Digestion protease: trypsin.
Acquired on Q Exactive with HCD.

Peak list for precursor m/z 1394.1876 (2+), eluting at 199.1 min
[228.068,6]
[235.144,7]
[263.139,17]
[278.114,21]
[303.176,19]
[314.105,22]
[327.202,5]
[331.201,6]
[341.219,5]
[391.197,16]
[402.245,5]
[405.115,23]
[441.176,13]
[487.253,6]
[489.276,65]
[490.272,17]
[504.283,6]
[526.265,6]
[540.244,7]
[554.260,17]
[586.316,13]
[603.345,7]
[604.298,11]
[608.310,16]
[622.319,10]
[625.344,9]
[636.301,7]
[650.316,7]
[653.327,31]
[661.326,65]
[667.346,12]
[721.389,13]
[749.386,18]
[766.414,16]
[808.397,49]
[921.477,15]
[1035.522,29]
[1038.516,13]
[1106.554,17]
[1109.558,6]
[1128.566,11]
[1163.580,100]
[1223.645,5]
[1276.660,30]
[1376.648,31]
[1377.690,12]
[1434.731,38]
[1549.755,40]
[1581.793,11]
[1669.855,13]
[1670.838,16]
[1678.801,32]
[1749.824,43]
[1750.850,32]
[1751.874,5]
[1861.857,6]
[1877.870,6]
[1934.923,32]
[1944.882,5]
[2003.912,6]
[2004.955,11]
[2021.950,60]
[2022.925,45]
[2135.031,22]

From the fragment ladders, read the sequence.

Precursor (2+) at m/z 1394.1876: neutral mass 2786.361 Da.

Take water plus a proton (19.018) as the start and read the y series from the C-terminus:
y2 303.176: +284.158 = a gap, perhaps Q + R
y3 402.245: +99.069 = V
y4 489.276: +87.031 = S
y5 604.298: +115.022 = D
y6 661.326: +57.028 = G
y7 808.397: +147.071 = F
y8 921.477: +113.080 = L/I
y9 1035.522: +114.045 = N
y10 1106.554: +71.032 = A
y11 1163.580: +57.026 = G
y12 1276.660: +113.080 = L/I
y14 1434.731: +158.071 = a gap, perhaps A + S, or G + T
y15 1549.755: +115.024 = D
y16 1678.801: +129.046 = E
y17 1749.824: +71.023 = A
y19 1934.923: +185.099 = a gap, perhaps A + N, or G + K, or G + Q
y20 2021.950: +87.027 = S
y21 2135.031: +113.081 = L/I
The whole peptide (MH+) lies 652.34 above the last y ion, matching unidentified residues

The b-ion series, read from the N-terminus, with a start of 1.007 (one proton):
b2 263.139: +262.132 = a gap, perhaps V + Y
b4 540.244: +277.105 = a gap, perhaps N + Y
b5 653.327: +113.083 = L/I
b6 766.414: +113.087 = L/I
b? 1038.516: +272.102 = unidentified residues
b? 1109.558: +71.042 = A

Sequence with mass gaps: (262.132 Da)(277.105 Da)LLS(185.099 Da)AED(158.071 Da)LGANLFGDSV(284.158 Da). L stands for leucine or isoleucine, which have the same mass.

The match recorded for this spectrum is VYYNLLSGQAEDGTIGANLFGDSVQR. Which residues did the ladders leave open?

- VY: calculated 262.132, observed 262.132
- YN: calculated 277.106, observed 277.105
- GQ: calculated 185.080, observed 185.099
- GT: calculated 158.069, observed 158.071
- QR: calculated 284.160, observed 284.158
The peptide's calculated mass is 2786.351 Da.

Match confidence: 99%
Ions assigned:
y2: 303.176
y3: 402.245
y4: 489.276
y5: 604.298
y6: 661.326
y7: 808.397
y8: 921.477
y9: 1035.522
y10: 1106.554
y11: 1163.580
y12: 1276.660
y14: 1434.731
y15: 1549.755
y16: 1678.801
y17: 1749.824
y19: 1934.923
y20: 2021.950
y21: 2135.031
b2: 263.139
b4: 540.244
b5: 653.327
b6: 766.414
b9: 1038.516
b10: 1109.558
b5-17: 636.301
b6-17: 749.386
a2: 235.144
int YN: 278.114
int NLL: 341.219
int YNL: 391.197
int YYN: 441.176
int YNLL: 504.283
int YYNL: 554.260